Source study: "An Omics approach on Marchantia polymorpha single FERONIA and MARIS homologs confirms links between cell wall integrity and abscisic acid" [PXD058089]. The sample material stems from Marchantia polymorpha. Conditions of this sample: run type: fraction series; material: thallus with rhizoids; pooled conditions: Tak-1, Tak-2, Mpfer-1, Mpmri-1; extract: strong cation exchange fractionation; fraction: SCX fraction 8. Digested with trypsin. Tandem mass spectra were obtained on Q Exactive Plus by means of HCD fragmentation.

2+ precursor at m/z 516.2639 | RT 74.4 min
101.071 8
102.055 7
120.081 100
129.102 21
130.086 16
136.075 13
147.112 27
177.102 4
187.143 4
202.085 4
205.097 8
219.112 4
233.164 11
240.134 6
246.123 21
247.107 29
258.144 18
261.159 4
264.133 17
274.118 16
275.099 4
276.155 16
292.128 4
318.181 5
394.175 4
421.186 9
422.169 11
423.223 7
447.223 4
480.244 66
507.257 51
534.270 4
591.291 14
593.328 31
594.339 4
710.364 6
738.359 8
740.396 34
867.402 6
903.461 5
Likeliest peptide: QYFLGFEK
Assignment confidence: near certain
PTMs: none
Theoretical neutral mass: 1030.5124 Da
Precursor mass error: +0.8 ppm
Share of listed intensity explained: 87%
Protein match: Chlorophyll a-b binding protein, chloroplastic (AXG93_948s1250, A0A176VHT1)
Position in protein: 189-196
Precursor neutral mass: 1030.513 Da
Peak assignments:
101.071 8 a1
102.055 7 E immonium
120.081 100 F immonium
129.102 21 y1-H2O
130.086 16 y1-NH3
136.075 13 Y immonium
147.112 27 y1
177.102 4 internal GF-CO
187.143 4 none
202.085 4 none
205.097 8 internal GF
219.112 4 none
233.164 11 internal FL-CO
240.134 6 none
246.123 21 none
247.107 29 none
258.144 18 y2-H2O
261.159 4 internal FL
264.133 17 a2
274.118 16 b2-H2O
275.099 4 b2-NH3
276.155 16 y2
292.128 4 b2
318.181 5 internal FLG
394.175 4 none
421.186 9 b3-H2O
422.169 11 b3-NH3
423.223 7 y3
447.223 4 internal LGFE
480.244 66 y4
507.257 51 p-H2O++
534.270 4 b4-H2O
591.291 14 b5-H2O
593.328 31 y5
594.339 4 none
710.364 6 none
738.359 8 b6-H2O
740.396 34 y6
867.402 6 b7-H2O
903.461 5 y7